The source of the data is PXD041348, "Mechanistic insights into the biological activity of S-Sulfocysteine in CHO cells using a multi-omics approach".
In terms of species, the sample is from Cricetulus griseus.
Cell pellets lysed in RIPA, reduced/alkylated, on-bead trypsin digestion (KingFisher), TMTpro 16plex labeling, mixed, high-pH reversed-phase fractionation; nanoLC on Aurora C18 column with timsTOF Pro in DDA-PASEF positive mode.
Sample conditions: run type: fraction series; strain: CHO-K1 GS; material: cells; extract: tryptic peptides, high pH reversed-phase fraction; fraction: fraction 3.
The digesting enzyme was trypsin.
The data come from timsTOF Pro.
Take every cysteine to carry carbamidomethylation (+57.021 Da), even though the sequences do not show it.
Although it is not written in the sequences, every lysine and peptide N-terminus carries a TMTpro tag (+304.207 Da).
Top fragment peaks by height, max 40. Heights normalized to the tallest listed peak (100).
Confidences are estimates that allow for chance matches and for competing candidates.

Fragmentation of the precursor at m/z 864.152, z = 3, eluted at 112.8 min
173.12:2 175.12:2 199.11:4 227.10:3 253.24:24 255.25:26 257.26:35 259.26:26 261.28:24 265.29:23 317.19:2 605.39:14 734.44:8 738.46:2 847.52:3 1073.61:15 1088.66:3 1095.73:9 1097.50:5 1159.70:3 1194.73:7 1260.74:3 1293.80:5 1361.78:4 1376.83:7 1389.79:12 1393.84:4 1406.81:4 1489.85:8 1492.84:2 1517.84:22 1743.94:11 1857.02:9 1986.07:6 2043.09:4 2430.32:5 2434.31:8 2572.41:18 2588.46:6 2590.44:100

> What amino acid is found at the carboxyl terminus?
Lysine [K].

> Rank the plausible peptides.
RWQLTVATEQPELEGPK, 0.99

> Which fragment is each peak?
605.39 y3, 734.44 y4, 847.52 y5, 1073.61 y7, 1088.66 b6, 1159.70 b7, 1260.74 b8, 1361.78 a9, 1389.79 b9, 1489.85 a10, 1517.84 b10, 1743.94 b12, 1857.02 b13, 1986.07 b14, 2043.09 b15, 2590.44 p

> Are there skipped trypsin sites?
Number missed: 1, directly after R1.

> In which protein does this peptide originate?
Nucleolar RNA helicase 2 (LOC100774208, A0A8C2MB35), residues 697 to 713 (shared; other genes: 1).

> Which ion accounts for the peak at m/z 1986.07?
What appears at m/z 1986.07 is b14, namely the first 14 residues (RWQLTVATEQPELE), charge 1+.